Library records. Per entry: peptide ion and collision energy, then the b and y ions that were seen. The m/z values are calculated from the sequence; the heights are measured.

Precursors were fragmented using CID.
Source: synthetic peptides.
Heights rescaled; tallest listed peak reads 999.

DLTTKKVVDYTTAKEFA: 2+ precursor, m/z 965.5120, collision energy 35
330.166 ... 27 "b3" | 366.166 ... 20 "y3" | 431.214 ... 34 "b4" | 443.274 ... 16 "b8 2+" | 494.261 ... 83 "y4" |
523.245 ... 28 "y9 2+" | 559.309 ... 68 "b5" | 565.298 ... 71 "y5" | 572.780 ... 29 "y10 2+" | 582.319 ... 25 "b10 2+" |
622.314 ... 19 "y11 2+" | 666.346 ... 65 "y6" | 683.367 ... 75 "b12 2+" | 686.361 ... 36 "y12 2+" | 687.404 ... 88 "b6" |
718.885 ... 62 "b13 2+" | 750.409 ... 49 "y13 2+" | 767.393 ... 118 "y7" | 782.933 ... 260 "b14 2+" | 786.472 ... 119 "b7" |
800.933 ... 68 "y14 2+" | 847.454 ... 578 "b15 2+" | 851.457 ... 103 "y15 2+" | 885.540 ... 320 "b8" | 907.999 ... 618 "y16 2+" |
920.988 ... 999 "b16 2+" | 930.457 ... 617 "y8" | 1000.567 ... 513 "b9" | 1045.484 ... 135 "y9" | 1144.552 ... 139 "y10" |
1163.631 ... 131 "b10" | 1243.620 ... 92 "y11" | 1264.678 ... 94 "b11" | 1365.726 ... 78 "b12" | 1371.715 ... 125 "y12" |
1436.763 ... 106 "b13" | 1499.810 ... 13 "y13" | 1564.858 ... 17 "b14" | 1600.858 ... 5 "y14" | 1693.901 ... 2 "b15" |
1701.906 ... 3 "y15"

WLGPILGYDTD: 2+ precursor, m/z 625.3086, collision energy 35
235.092 ... 11 "y2" | 300.171 ... 539 "b2" | 350.119 ... 112 "y3" | 357.192 ... 133 "b3" | 454.245 ... 15 "b4" |
513.183 ... 66 "y4" | 567.329 ... 693 "b5" | 570.204 ... 206 "y5" | 680.413 ... 999 "b6" | 683.288 ... 220 "y6" |
737.434 ... 149 "b7" | 893.425 ... 37 "y8" | 900.498 ... 311 "b8" | 950.447 ... 255 "y9" | 1015.525 ... 22 "b9" |
1063.531 ... 6 "y10" | 1116.572 ... 21 "b10"

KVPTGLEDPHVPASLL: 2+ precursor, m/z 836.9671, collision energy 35
245.186 ... 9 "y2" | 332.218 ... 18 "y3" | 403.255 ... 11 "y4" | 417.248 ... 16 "y8 2+" | 426.271 ... 12 "b4" |
469.253 ... 7 "b9 2+" | 483.293 ... 7 "b5" | 500.308 ... 999 "y5" | 539.282 ... 6 "y10 2+" | 587.317 ... 27 "b11 2+" |
596.377 ... 36 "b6" | 599.376 ... 170 "y6" | 624.335 ... 3 "y12 2+" | 635.843 ... 11 "b12 2+" | 671.362 ... 77 "b13 2+" |
723.385 ... 754 "y14 2+" | 725.419 ... 62 "b7" | 736.435 ... 27 "y7" | 771.420 ... 792 "b15 2+" | 772.920 ... 201 "y15 2+" |
840.446 ... 47 "b8" | 937.499 ... 4 "b9" | 948.515 ... 34 "y9" | 1074.558 ... 102 "b10" | 1077.557 ... 41 "y10" |
1173.626 ... 961 "b11" | 1190.642 ... 13 "y11" | 1247.663 ... 36 "y12" | 1341.716 ... 1 "b13" | 1348.711 ... 14 "y13" |
1428.748 ... 14 "b14" | 1445.763 ... 142 "y14" | 1541.832 ... 1 "b15" | 1544.832 ... 26 "y15"

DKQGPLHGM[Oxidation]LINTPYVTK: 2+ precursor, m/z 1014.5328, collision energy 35
347.229 ... 44 "y3" | 372.188 ... 20 "b3" | 429.209 ... 17 "b4" | 490.735 ... 6 "b9 2+" | 510.292 ... 23 "y4" |
526.262 ... 13 "b5" | 547.277 ... 6 "b10 2+" | 598.323 ... 8 "y10 2+" | 603.819 ... 21 "b11 2+" | 607.345 ... 446 "y5" |
639.346 ... 57 "b6" | 695.363 ... 44 "y12 2+" | 708.393 ... 139 "y6" | 711.364 ... 39 "b13 2+" | 776.405 ... 334 "b7" |
800.432 ... 81 "y14 2+" | 822.436 ... 238 "y7" | 828.943 ... 331 "y15 2+" | 833.426 ... 106 "b8" | 841.422 ... 75 "b15 2+" |
890.956 ... 385 "b16 2+" | 892.972 ... 150 "y16 2+" | 935.520 ... 167 "y8" | 941.480 ... 360 "b17 2+" | 957.019 ... 999 "y17 2+" |
980.462 ... 65 "b9" | 1048.604 ... 93 "y9" | 1093.546 ... 77 "b10" | 1195.639 ... 38 "y10" | 1206.630 ... 183 "b11" |
1252.661 ... 345 "y11" | 1320.673 ... 115 "b12" | 1389.719 ... 140 "y12" | 1421.721 ... 260 "b13" | 1502.804 ... 16 "y13" |
1518.773 ... 9 "b14" | 1599.856 ... 54 "y14" | 1656.878 ... 75 "y15" | 1681.837 ... 44 "b15" | 1780.905 ... 29 "b16" |
1784.936 ... 4 "y16" | 1881.953 ... 5 "b17"

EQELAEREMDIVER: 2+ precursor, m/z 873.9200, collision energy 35
258.108 ... 2 "b2" | 304.162 ... 9 "y2" | 387.151 ... 9 "b3" | 403.230 ... 31 "y3" | 446.216 ... 2 "y7 2+" |
500.235 ... 11 "b4" | 516.314 ... 999 "y4" | 524.266 ... 132 "y8 2+" | 571.272 ... 8 "b5" | 616.267 ... 11 "b10 2+" |
624.306 ... 15 "y10 2+" | 631.341 ... 38 "y5" | 672.809 ... 8 "b11 2+" | 680.848 ... 183 "y11 2+" | 700.315 ... 10 "b6" |
722.343 ... 5 "b12 2+" | 745.369 ... 28 "y12 2+" | 762.381 ... 76 "y6" | 786.864 ... 6 "b13 2+" | 809.399 ... 288 "y13 2+" |
856.416 ... 242 "b7" | 891.424 ... 55 "y7" | 985.458 ... 37 "b8" | 1047.525 ... 31 "y8" | 1116.499 ... 39 "b9" |
1176.568 ... 5 "y9" | 1231.526 ... 803 "b10" | 1247.605 ... 4 "y10" | 1344.610 ... 49 "b11" | 1360.689 ... 2 "y11" |
1443.678 ... 40 "b12" | 1489.732 ... 1 "y12" | 1572.721 ... 110 "b13"

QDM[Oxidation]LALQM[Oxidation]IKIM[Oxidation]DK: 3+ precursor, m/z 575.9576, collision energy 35
205.091 ... 21 "y3 2+" | 244.093 ... 60 "b2" | 262.140 ... 55 "y2" | 325.681 ... 41 "y5 2+" | 382.223 ... 47 "y6 2+" |
391.128 ... 124 "b3" | 409.175 ... 55 "y3" | 455.740 ... 236 "y7 2+" | 504.212 ... 74 "b4" | 519.770 ... 540 "y8 2+" |
522.259 ... 148 "y4" | 576.312 ... 15 "y9 2+" | 611.830 ... 999 "y10 2+" | 650.354 ... 78 "y5" | 659.349 ... 9 "b11 2+" |
668.372 ... 623 "y11 2+" | 688.333 ... 22 "b6" | 741.890 ... 237 "y12 2+" | 763.438 ... 133 "y6" | 790.380 ... 123 "b13 2+" |
799.404 ... 151 "y13 2+" | 816.392 ... 23 "b7" | 910.474 ... 110 "y7" | 963.427 ... 10 "b8" | 1038.532 ... 35 "y8" |
1076.511 ... 13 "b9" | 1151.616 ... 3 "y9"

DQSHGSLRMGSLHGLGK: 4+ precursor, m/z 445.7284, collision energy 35
147.113 ... 14 "y1" | 159.113 ... 3 "y3 2+" | 171.104 ... 10 "y5 3+" | 204.134 ... 35 "y2" | 208.799 ... 24 "y6 3+" |
234.596 ... 5 "b4 2+" | 244.093 ... 93 "b2" | 256.153 ... 56 "y5 2+" | 256.817 ... 12 "y8 3+" | 263.106 ... 5 "b5 2+" |
294.479 ... 2 "b8 3+" | 300.497 ... 6 "y9 3+" | 306.622 ... 3 "b6 2+" | 317.218 ... 24 "y3" | 331.125 ... 31 "b3" |
338.159 ... 7 "b9 3+" | 352.531 ... 7 "y10 3+" | 356.211 ... 10 "y7 2+" | 357.166 ... 11 "b10 3+" | 363.164 ... 22 "b7 2+" |
374.240 ... 205 "y4" | 386.177 ... 12 "b11 3+" | 390.225 ... 11 "y11 3+" | 423.872 ... 35 "b12 3+" | 438.243 ... 183 "y13 3+" |
441.215 ... 1 "b8 2+" | 450.242 ... 10 "y9 2+" | 468.184 ... 17 "b4" | 469.558 ... 113 "b13 3+" | 483.930 ... 399 "y14 3+" |
488.565 ... 61 "b14 3+" | 511.299 ... 32 "y5" | 512.940 ... 999 "y15 3+" | 525.205 ... 23 "b5" | 526.260 ... 44 "b15 3+" |
528.293 ... 52 "y10 2+" | 535.246 ... 10 "b10 2+" | 555.627 ... 34 "y16 3+" | 578.762 ... 65 "b11 2+" | 584.835 ... 8 "y11 2+" |
612.237 ... 21 "b6" | 624.383 ... 11 "y6" | 628.351 ... 25 "y12 2+" | 635.304 ... 151 "b12 2+" | 656.861 ... 180 "y13 2+" |
703.833 ... 8 "b13 2+" | 711.415 ... 2 "y7" | 725.321 ... 5 "b7" | 725.391 ... 5 "y14 2+" | 732.344 ... 14 "b14 2+" |
768.436 ... 2 "y8" | 832.936 ... 1 "y16 2+" | 881.422 ... 1 "b8" | 899.477 ... 1 "y9" | 1069.484 ... 1 "b10" |
1156.516 ... 1 "b11" | 1168.662 ... 1 "y11" | 1269.600 ... 1 "b12"

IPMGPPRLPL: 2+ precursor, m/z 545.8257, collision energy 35
211.144 ... 33 "b2" | 229.155 ... 74 "y2" | 298.200 ... 1 "y5 2+" | 342.185 ... 27 "b3" | 342.239 ... 27 "y3" |
346.726 ... 83 "y6 2+" | 375.210 ... 27 "b7 2+" | 375.237 ... 27 "y7 2+" | 399.206 ... 54 "b4" | 431.752 ... 17 "b8 2+" |
440.757 ... 50 "y8 2+" | 480.278 ... 46 "b9 2+" | 489.284 ... 999 "y9 2+" | 496.259 ... 7 "b5" | 498.340 ... 8 "y4" |
593.312 ... 2 "b6" | 595.393 ... 29 "y5" | 692.445 ... 166 "y6" | 749.413 ... 286 "b7" | 749.467 ... 286 "y7" |
862.497 ... 47 "b8" | 880.507 ... 162 "y8" | 959.549 ... 3 "b9" | 977.560 ... 22 "y9"

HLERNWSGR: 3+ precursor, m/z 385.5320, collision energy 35
126.079 ... 2 "b2 2+" | 160.090 ... 2 "y3 2+" | 175.119 ... 62 "y1" | 190.600 ... 1 "b3 2+" | 232.140 ... 30 "y2" |
251.150 ... 90 "b2" | 253.130 ... 16 "y4 2+" | 268.651 ... 39 "b4 2+" | 310.151 ... 9 "y5 2+" | 319.172 ... 71 "y3" |
325.672 ... 58 "b5 2+" | 380.193 ... 201 "b3" | 388.202 ... 18 "y6 2+" | 418.712 ... 23 "b6 2+" | 452.723 ... 460 "y7 2+" |
462.228 ... 42 "b7 2+" | 490.738 ... 47 "b8 2+" | 505.252 ... 62 "y4" | 509.265 ... 999 "y8 2+" | 536.294 ... 5 "b4" |
619.295 ... 24 "y5" | 650.337 ... 5 "b5" | 775.396 ... 7 "y6"

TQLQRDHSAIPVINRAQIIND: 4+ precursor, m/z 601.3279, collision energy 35
230.114 ... 8 "b2" | 248.088 ... 127 "y2" | 314.182 ... 2 "b5 2+" | 343.198 ... 8 "b3" | 361.172 ... 68 "y3" |
384.204 ... 4 "b10 3+" | 415.230 ... 3 "y7 2+" | 416.555 ... 7 "b11 3+" | 440.225 ... 11 "b7 2+" | 449.577 ... 3 "b12 3+" |
471.256 ... 10 "b4" | 472.251 ... 8 "y8 2+" | 474.256 ... 49 "y4" | 487.272 ... 38 "b13 3+" | 519.260 ... 21 "b9 2+" |
525.286 ... 59 "b14 3+" | 528.793 ... 11 "y9 2+" | 554.309 ... 10 "y15 3+" | 575.802 ... 86 "b10 2+" | 577.320 ... 123 "b15 3+" |
592.651 ... 48 "y16 3+" | 624.328 ... 7 "b11 2+" | 626.854 ... 6 "y11 2+" | 627.357 ... 6 "b5" | 673.352 ... 56 "y6" |
673.862 ... 56 "b12 2+" | 683.396 ... 21 "y12 2+" | 687.371 ... 11 "y18 3+" | 718.915 ... 999 "y13 2+" | 719.075 ... 999 "b19 3+" |
725.066 ... 12 "y19 3+" | 730.404 ... 47 "b13 2+" | 742.384 ... 12 "b6" | 757.089 ... 531 "b20 3+" | 762.431 ... 6 "y14 2+" |
767.752 ... 7 "y20 3+" | 787.426 ... 36 "b14 2+" | 829.453 ... 5 "y7" | 830.960 ... 4 "y15 2+" | 865.476 ... 1 "b15 2+" |
879.443 ... 1 "b7" | 888.474 ... 1 "y16 2+" | 900.995 ... 12 "b16 2+" | 943.496 ... 4 "y8" | 965.024 ... 14 "b17 2+" |
966.475 ... 6 "b8" | 966.524 ... 6 "y17 2+" | 1021.566 ... 47 "b18 2+" | 1030.553 ... 1 "y18 2+" | 1037.512 ... 1 "b9" |
1056.580 ... 1 "y9" | 1078.108 ... 2 "b19 2+" | 1087.095 ... 1 "y19 2+" | 1150.596 ... 10 "b10"

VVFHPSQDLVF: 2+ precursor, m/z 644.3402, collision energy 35
199.144 ... 2 "b2" | 265.155 ... 44 "y2" | 290.666 ... 1 "b5 2+" | 334.182 ... 1 "b6 2+" | 346.213 ... 6 "b3" |
378.239 ... 2 "y3" | 398.211 ... 1 "b7 2+" | 455.725 ... 10 "b8 2+" | 471.738 ... 3 "y8 2+" | 483.271 ... 15 "b4" |
493.266 ... 8 "y4" | 512.267 ... 384 "b9 2+" | 545.272 ... 15 "y9 2+" | 561.801 ... 999 "b10 2+" | 580.324 ... 15 "b5" |
621.324 ... 19 "y5" | 667.356 ... 5 "b6" | 708.356 ... 21 "y6" | 795.415 ... 18 "b7" | 805.409 ... 13 "y7" |
910.442 ... 14 "b8" | 942.468 ... 4 "y8" | 1023.526 ... 276 "b9" | 1089.536 ... 9 "y9" | 1122.594 ... 105 "b10"

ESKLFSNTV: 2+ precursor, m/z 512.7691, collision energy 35
217.082 ... 30 "b2" | 219.134 ... 289 "y2" | 303.168 ... 95 "b5 2+" | 333.177 ... 160 "y3" | 345.177 ... 51 "b3" |
404.732 ... 40 "y7 2+" | 420.209 ... 999 "y4" | 448.248 ... 17 "y8 2+" | 454.230 ... 348 "b8 2+" | 458.261 ... 116 "b4" |
567.277 ... 362 "y5" | 605.329 ... 418 "b5" | 680.361 ... 127 "y6" | 692.361 ... 70 "b6" | 806.404 ... 87 "b7" |
808.456 ... 86 "y7" | 895.488 ... 8 "y8" | 907.452 ... 163 "b8"

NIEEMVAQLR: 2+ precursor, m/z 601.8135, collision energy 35
175.119 ... 37 "y1" | 228.134 ... 228 "b2" | 288.203 ... 189 "y2" | 357.177 ... 134 "b3" | 359.207 ... 28 "y6 2+" |
416.262 ... 254 "y3" | 423.729 ... 14 "y7 2+" | 486.219 ... 190 "b4" | 487.299 ... 599 "y4" | 488.250 ... 134 "y8 2+" |
544.792 ... 26 "y9 2+" | 586.367 ... 263 "y5" | 617.260 ... 155 "b5" | 716.328 ... 391 "b6" | 717.408 ... 250 "y6" |
787.365 ... 148 "b7" | 846.450 ... 262 "y7" | 915.424 ... 131 "b8" | 975.493 ... 999 "y8" | 1028.508 ... 199 "b9" |
1088.577 ... 5 "y9"

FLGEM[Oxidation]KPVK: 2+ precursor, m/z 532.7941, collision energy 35
236.168 ... 1 "y4 2+" | 246.181 ... 5 "y2" | 261.160 ... 142 "b2" | 309.686 ... 23 "y5 2+" | 318.181 ... 28 "b3" |
343.234 ... 76 "y3" | 361.681 ... 1 "b6 2+" | 374.207 ... 3 "y6 2+" | 402.718 ... 419 "y7 2+" | 410.207 ... 6 "b7 2+" |
447.224 ... 36 "b4" | 459.260 ... 279 "y8 2+" | 459.741 ... 279 "b8 2+" | 471.329 ... 30 "y4" | 594.259 ... 26 "b5" |
618.364 ... 125 "y5" | 722.354 ... 50 "b6" | 747.407 ... 53 "y6" | 804.428 ... 999 "y7" | 819.407 ... 11 "b7" |
917.512 ... 30 "y8" | 918.475 ... 140 "b8"